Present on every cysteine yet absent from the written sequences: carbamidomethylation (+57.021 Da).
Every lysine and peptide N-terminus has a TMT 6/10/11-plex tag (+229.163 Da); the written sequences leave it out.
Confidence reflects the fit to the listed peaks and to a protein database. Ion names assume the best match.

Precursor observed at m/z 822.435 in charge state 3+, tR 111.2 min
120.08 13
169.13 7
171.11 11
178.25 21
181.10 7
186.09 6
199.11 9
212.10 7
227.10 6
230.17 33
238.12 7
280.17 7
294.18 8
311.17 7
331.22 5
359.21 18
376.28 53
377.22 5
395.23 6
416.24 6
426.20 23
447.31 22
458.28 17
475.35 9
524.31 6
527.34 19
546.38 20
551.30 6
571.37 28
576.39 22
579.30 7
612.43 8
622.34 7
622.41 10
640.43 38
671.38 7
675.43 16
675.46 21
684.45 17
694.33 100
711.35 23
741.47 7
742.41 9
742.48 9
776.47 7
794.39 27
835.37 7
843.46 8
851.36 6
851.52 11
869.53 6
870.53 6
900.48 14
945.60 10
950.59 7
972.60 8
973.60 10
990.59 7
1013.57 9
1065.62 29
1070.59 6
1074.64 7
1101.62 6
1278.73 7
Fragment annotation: 376.28 y1; 546.38 y3; 675.43 y4; 776.47 y5; 524.31 b2; 671.38 b3; 742.41 b4; 843.46 b5; 900.48 b6; 1013.57 b7; 1070.59 b8; 120.08 immonium F; 230.17 tag ion
Candidate peptides:
- FFFATGLGSEQGM[Oxidation]ATEGIK (0.99)
Elemental formula: C106[13C]8H175N23[15N]2O33S
Calculated mass: 2464.2714 Da
Bonds covered: 11 of 18
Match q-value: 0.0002
From protein: RNA polymerase, sigma 54 subunit, RpoN (Dhaf_4719, B8FXW3)
Position in protein: 394-412
Precursor neutral mass: 2464.283 Da
Likely also present: EVILGQGSSAPPVTITQPTGFPTVEVAK (4+, m/z 821.22): 447.31 y2; 458.28 b2; 571.37 b3; 684.45 b4; 741.47 b5; 869.53 b6; 972.60 y7

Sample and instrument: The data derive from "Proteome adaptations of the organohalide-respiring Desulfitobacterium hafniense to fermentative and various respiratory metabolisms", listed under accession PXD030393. In terms of species, the sample is from Desulfitobacterium hafniense DCB-2. The sample: strain: DCB-2; material: cells; extract: OFF-Gel peptide fraction; fraction: 02. The protein sample was treated with trypsin for digestion. Measured on Orbitrap Fusion Lumos (HCD).